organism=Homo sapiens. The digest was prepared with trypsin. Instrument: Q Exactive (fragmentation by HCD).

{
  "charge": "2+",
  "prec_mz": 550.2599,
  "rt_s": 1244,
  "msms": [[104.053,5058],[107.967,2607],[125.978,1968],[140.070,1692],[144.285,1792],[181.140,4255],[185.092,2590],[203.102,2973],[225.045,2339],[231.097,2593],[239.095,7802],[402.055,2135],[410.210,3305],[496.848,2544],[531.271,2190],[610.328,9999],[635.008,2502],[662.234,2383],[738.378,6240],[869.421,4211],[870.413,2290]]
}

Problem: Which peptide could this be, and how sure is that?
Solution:
1) ETMQSLNDR(+6.02) (0.99)

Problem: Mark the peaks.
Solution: immonium M = 104.053; y1 = 181.140; a2 = 203.102; b2 = 231.097; y3 = 410.210; y5 = 610.328; y6 = 738.378; y7 = 869.421

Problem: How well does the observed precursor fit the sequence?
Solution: The deviation from the calculated m/z of 550.2608 is -1.7 ppm.